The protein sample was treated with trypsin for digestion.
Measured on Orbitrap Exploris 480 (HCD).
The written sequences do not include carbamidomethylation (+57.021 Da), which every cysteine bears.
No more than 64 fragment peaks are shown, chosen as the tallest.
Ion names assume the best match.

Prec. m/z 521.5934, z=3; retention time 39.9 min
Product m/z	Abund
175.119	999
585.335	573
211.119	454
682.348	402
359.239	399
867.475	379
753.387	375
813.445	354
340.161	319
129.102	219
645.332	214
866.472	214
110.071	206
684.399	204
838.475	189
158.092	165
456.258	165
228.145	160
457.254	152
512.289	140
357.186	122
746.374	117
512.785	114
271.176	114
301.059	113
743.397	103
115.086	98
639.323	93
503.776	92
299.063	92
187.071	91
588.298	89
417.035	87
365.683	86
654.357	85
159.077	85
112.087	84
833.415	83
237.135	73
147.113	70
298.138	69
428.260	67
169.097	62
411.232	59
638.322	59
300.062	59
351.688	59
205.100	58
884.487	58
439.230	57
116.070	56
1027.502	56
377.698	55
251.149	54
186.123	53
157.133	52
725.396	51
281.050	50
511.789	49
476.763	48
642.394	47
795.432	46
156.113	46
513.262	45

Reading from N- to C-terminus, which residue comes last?
The residue is arginine (R).

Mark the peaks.
175.12 y1, 588.30 y6, 645.33 y7, 746.37 y8, 833.42 y9, 1027.50 y11, 639.32 y13++, 187.07 b2, 365.68 b7++, 158.09 y1-NH3, 228.15 y2-H2O, 456.26 y4-H2O, 159.08 a2, 110.07 Imm-H, 112.09 Imm-R-NH3

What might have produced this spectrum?
N(+0.98)AVHIGHSTGGGEVAR [confident]

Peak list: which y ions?
y1, y6, y7, y8, y9, y11 and y13.

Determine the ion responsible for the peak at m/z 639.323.
m/z 639.323 is identified as y13++, representing the last 13 residues (HIGHSTGGGEVAR), charge 2+.

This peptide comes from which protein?
Chloroperoxidase (cpO, Q1M414, Rhizobium johnstonii), residues 90 to 105 (not unique: other genes encoding it, 11).